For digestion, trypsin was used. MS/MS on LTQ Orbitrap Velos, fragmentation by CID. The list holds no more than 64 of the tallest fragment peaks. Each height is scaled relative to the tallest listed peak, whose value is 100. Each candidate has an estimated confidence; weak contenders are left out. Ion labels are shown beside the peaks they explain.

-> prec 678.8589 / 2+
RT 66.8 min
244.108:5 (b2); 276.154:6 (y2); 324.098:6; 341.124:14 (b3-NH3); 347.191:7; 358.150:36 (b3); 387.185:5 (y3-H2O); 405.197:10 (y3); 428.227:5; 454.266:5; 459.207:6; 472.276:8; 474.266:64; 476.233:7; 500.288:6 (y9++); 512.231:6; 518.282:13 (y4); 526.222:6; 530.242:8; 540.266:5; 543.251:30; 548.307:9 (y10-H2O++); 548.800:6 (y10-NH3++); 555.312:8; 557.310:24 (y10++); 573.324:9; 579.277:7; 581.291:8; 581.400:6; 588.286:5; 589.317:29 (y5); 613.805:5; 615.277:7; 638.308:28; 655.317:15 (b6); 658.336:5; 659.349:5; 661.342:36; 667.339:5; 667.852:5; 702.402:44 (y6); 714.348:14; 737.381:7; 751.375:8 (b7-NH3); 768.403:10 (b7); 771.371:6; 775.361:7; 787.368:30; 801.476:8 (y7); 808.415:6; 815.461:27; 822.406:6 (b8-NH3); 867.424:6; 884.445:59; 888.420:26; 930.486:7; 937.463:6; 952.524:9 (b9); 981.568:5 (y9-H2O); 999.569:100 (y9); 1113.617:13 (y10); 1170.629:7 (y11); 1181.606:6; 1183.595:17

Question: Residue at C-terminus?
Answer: K, that is, lysine.

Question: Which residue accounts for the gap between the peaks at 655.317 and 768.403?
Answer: Measured gap 113.086 versus residue mass 113.084: a match to leucine or isoleucine (L/I).

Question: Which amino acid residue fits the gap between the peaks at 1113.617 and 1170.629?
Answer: The gap amounts to 57.012; the matching residue is glycine (G) at residue mass 57.021.

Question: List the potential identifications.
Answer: WGNPTVIALEEK (confidence 99%)

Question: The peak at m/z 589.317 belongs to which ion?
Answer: The peak at m/z 589.317 belongs to y5, i.e. the last 5 residues (ALEEK), charge 1+.

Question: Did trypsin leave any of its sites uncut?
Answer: No, none.